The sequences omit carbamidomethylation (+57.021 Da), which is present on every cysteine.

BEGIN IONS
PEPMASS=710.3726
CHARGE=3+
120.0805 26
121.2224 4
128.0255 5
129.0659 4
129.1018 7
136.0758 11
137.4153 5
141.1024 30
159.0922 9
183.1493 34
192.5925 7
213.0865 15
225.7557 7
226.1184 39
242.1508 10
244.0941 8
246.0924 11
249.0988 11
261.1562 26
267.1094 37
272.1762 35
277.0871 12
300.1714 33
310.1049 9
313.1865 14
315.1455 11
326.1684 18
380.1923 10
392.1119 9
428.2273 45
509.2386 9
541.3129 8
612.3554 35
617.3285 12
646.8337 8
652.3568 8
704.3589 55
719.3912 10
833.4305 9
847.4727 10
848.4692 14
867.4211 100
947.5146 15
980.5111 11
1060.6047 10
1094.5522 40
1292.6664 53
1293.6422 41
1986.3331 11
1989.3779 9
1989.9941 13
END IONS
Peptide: LWQLAPQPTNIYSNELNK
Assignment confidence: 0.99
Close rivals: none in contention
Theoretical neutral mass: 2128.0953 Da
Precursor mass error: +0.3 ppm
Intensity explained: 58%
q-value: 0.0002
Source protein: Mitogen-activated protein kinase-binding protein 1 (LOC113502505, A0A7E5WGS8)
Neutral mass: 2128.096 Da
Order not shown by the fragments: L1-W2, P6-Q7, P8-T9, N14-L16, N17-K18
Annotation: [(261.1562, "y2+"), (617.3285, "y5+"), (704.3589, "y6+"), (867.4211, "y7+"), (980.5111, "y8+"), (1094.5522, "y9+"), (1292.6664, "y11+"), (646.8337, "y11++"), (300.1714, "b2+"), (428.2273, "b3+"), (541.3129, "b4+"), (612.3554, "b5+"), (129.1018, "y1-H2O+"), (272.1762, "a2+"), (226.1184, "internal-PQ"), (242.1508, "internal-QL"), (244.0941, "internal-NE"), (313.1865, "internal-QLA"), (315.1455, "internal-WQ"), (136.0758, "immonium Y"), (159.0922, "immonium W")]

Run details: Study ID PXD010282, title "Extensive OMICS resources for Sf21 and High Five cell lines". Species listed for the study: Spodoptera frugiperda and Trichoplusia ni. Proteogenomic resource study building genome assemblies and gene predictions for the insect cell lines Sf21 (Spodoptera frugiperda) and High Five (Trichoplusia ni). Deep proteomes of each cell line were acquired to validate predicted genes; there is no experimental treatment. Conditions of this sample: strain: High Five; material: cells; extract: tryptic peptides, high pH reversed-phase prefractionated; method: MaxQuant Andromeda peak list, HCD FTMS. The sample was digested using trypsin. Note that fragments of known charge are reported as if singly charged.